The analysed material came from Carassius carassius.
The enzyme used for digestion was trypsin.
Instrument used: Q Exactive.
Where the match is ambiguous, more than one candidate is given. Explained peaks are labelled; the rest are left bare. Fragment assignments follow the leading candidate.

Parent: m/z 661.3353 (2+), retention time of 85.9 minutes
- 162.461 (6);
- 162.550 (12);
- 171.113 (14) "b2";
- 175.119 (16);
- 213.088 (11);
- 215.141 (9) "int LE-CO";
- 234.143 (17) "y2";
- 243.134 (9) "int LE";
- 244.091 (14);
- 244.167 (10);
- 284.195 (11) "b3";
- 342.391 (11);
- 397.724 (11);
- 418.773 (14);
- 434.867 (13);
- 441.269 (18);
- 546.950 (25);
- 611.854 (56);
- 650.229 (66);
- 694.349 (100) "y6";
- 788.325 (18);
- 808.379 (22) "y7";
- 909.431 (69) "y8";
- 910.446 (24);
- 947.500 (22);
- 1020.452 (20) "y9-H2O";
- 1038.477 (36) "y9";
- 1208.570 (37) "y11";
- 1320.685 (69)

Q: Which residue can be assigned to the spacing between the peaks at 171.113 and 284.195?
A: They sit 113.082 apart, and that matches leucine or isoleucine (L/I) (residue mass 113.084).

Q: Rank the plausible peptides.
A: LGLETNPFTDSK [almost certain, 99%]

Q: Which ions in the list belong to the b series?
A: b2 and b3.

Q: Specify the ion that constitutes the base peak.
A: m/z 694.349, ion y6, the last 6 residues (PFTDSK), charge 1+.

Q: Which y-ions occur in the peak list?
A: y2, y6, y7, y8, y9 and y11.

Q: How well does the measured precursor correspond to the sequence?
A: theoretical_mz=661.3353; error=-0.1 ppm.